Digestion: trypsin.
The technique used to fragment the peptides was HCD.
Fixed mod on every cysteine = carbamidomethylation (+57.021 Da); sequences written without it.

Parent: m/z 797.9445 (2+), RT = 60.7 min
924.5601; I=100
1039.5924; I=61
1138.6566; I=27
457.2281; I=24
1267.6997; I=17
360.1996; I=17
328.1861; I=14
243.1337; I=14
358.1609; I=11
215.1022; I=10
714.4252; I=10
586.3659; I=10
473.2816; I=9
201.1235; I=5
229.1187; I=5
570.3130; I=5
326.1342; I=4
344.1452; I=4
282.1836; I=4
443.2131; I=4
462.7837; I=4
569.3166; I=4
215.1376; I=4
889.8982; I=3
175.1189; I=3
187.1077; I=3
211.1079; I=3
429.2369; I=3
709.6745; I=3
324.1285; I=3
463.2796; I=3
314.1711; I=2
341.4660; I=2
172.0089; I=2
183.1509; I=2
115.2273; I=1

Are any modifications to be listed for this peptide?
Modifications to report: none.

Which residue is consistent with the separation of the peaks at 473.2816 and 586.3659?
The spacing comes out at 113.0843. That corresponds to leucine or isoleucine (L/I), residue mass 113.0841.

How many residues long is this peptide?
Its length is 14 residues.

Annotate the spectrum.
175.1189 -> y1 +R | 360.1996 -> y3 +GQ | 473.2816 -> y4 +L | 586.3659 -> y5 +L | 714.4252 -> y6 +Q | 924.5601 -> y8 +PL | 462.7837 -> y8^2 | 1039.5924 -> y9 +D | 1138.6566 -> y10 +V | 1267.6997 -> y11 +E | 215.1022 -> b2 +VD | 328.1861 -> b3 +I | 457.2281 -> b4 +E | 187.1077 -> a2 | 429.2369 -> a4 | 201.1235 -> int(DI-CO) | 215.1376 -> int(IE-CO) | 229.1187 -> int(DI) | 243.1337 -> int(IE) | 326.1342 -> int(EVD-H2O) | 344.1452 -> int(EVD) | 358.1609 -> int(DIE)

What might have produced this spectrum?
VDIEVDPLQLLGQR [99%]

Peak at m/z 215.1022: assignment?
The peak at m/z 215.1022 is assigned to b2, which represents the first 2 residues (VD), charge 1+.